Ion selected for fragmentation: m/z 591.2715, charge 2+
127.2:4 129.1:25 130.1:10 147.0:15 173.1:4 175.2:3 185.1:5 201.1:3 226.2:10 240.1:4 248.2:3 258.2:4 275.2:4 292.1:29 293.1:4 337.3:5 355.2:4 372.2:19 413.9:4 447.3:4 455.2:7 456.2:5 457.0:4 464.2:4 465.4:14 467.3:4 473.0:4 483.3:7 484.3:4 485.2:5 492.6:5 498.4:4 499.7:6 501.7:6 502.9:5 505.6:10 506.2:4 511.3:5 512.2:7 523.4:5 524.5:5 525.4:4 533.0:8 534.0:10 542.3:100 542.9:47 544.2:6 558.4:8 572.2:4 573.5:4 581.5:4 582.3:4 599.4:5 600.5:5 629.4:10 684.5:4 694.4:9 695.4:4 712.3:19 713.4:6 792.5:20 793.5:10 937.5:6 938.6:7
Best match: EKS[Phospho]QC[Carbamidomethyl]PKPK, medium, 70%; alternatively none of these, very low, 30%
Marked peaks:
m/z 542.3: parent-H3PO4^2
m/z 129.1: y1-H2O
m/z 792.5: b6-H2O
m/z 372.2: y3
m/z 712.3: b6-H3PO4
m/z 147.0: y1
m/z 793.5: b6-H2O iso1
m/z 629.4: y5
m/z 226.2: y2-H2O
m/z 455.2: b4-H3PO4
m/z 937.5: b8-H3PO4
m/z 258.2: b2
m/z 240.1: b2-H2O
m/z 355.2: y3-NH3

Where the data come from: Sample organism: Homo sapiens. The sample: material: fresh frozen brain tissue; clinical group: normal brain. Instrument | Orbitrap Fusion Lumos. MS2 resolution: low (0.5 m/z tolerance).